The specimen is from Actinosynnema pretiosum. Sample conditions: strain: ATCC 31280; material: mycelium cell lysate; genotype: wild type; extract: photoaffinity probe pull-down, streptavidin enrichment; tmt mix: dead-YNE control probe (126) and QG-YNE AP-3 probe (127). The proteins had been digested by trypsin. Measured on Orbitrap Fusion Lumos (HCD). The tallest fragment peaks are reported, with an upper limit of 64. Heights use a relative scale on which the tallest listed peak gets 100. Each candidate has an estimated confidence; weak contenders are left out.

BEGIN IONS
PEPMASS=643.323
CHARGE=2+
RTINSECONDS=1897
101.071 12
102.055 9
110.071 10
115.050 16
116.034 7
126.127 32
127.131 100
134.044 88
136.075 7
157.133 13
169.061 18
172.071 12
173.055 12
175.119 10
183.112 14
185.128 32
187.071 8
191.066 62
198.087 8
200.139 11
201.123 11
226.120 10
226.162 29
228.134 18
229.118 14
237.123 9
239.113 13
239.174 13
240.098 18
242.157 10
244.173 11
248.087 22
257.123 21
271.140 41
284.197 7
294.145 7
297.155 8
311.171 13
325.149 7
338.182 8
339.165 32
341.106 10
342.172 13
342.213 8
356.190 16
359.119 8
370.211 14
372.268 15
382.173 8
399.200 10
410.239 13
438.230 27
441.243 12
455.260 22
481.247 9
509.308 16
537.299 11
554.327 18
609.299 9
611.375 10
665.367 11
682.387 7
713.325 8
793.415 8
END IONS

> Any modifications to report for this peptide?
No reportable modification.

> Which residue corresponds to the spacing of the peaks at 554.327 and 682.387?
Between the peaks lies a gap of 128.060, matching glutamine (Q), for which the residue mass is 128.059.

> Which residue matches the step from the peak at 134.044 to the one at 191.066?
Between the peaks lies a gap of 57.022, matching glycine (G), for which the residue mass is 57.021.

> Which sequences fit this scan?
LAVGNVQQVEGGD
Certainty: 99%

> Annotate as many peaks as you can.
| m/z | ion |
|---|---|
| 134.044 | y1 |
| 191.066 | y2 |
| 271.140 | VGN internal |
| 185.128 | b2 |
| 438.230 | b5-NH3 |
| 455.260 | b5 |
| 248.087 | y3 |
| 554.327 | b6 |
| 228.134 | AVG internal |
| 356.190 | VQQ internal |
| 370.211 | VGNV internal |
| 157.133 | a2 |
| 101.071 | immonium Q |
| 173.055 | y2-H2O |
| 665.367 | b7-NH3 |
| 537.299 | b6-NH3 |
| 399.200 | GNVQ internal |
| 102.055 | immonium E |
| 793.415 | b8-NH3 |
| 359.119 | y4-H2O |
| 116.034 | y1-H2O |
| 682.387 | b7 |
| 284.197 | b3 |

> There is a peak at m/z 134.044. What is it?
The m/z 134.044 peak is y1, meaning the last residue (D), charge 1+.

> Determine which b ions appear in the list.
b2, b3, b5, b6 and b7.

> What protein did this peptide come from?
Pyruvate carboxylase (KCV87_26065, A0AA45R2K7), residues 1107 to 1119.